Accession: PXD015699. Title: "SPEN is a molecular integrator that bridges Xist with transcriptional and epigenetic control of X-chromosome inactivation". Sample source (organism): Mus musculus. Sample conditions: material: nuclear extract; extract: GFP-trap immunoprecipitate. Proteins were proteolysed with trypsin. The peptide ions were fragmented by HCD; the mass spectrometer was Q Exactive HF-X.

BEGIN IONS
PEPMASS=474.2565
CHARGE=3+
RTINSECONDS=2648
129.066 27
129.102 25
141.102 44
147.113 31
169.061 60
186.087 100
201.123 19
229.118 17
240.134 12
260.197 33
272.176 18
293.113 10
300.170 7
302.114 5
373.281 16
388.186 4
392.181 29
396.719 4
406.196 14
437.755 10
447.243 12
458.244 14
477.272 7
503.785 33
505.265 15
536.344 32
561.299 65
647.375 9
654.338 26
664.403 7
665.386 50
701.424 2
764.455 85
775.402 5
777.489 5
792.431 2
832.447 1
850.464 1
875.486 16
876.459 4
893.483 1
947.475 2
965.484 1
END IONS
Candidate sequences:
1. LWDLTTGTTTRR (high)
PTMs: none
Chemical formula: C61H101N19O20
Mass error: +0.5 ppm
Backbone bonds with an ion: 5 of 11
From protein: Small ribosomal subunit protein RACK1 (Rack1, P68040)
Peaks accounted for:
272.176: a2
300.170: b2
396.719: y7^2
447.243: y8^2
503.785: y9^2
561.299: y10^2
654.338: y11^2
775.402: y7-NH3
792.431: y7
876.459: y8-NH3
893.483: y8